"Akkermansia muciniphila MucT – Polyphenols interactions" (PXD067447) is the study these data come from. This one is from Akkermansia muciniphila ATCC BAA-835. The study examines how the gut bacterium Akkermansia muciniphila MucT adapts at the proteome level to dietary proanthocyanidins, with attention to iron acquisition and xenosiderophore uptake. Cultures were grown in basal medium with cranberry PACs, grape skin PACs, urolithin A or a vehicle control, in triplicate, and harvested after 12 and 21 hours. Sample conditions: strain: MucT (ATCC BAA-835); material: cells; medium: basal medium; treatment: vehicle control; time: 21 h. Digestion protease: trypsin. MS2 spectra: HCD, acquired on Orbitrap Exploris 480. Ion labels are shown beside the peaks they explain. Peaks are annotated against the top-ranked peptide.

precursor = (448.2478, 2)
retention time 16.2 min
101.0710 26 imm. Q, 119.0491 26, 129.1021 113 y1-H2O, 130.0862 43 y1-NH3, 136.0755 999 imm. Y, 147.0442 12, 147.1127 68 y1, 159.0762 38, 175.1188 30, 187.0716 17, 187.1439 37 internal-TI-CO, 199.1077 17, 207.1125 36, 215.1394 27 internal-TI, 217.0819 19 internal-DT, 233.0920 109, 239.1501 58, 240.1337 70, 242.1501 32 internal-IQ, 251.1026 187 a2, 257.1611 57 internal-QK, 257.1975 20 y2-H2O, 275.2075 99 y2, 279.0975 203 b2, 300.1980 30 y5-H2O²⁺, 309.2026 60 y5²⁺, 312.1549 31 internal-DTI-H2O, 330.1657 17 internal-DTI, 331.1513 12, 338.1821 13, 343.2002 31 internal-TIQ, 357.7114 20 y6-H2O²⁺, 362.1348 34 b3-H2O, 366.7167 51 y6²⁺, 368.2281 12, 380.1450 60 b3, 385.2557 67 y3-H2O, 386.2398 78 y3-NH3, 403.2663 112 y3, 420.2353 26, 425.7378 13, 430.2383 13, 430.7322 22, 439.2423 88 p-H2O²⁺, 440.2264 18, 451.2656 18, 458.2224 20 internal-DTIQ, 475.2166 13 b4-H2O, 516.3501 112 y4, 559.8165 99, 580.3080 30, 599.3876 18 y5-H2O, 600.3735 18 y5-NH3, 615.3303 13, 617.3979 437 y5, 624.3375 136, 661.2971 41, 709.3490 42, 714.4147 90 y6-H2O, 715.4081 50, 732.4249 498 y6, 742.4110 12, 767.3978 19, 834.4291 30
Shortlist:
#1 YDTIQKK (99%)
Modifications: none; Formula: C40H66N10O13; Calculated mass: 894.4811 Da; Precursor error: -0.0 ppm; From protein: Alanine--glyoxylate transaminase (Amuc_0703, B2UQ05); Position in protein: 224-230; Organism: Akkermansia muciniphila; Measured neutral mass: 894.481 Da; Cleavage: one end was not made by the enzyme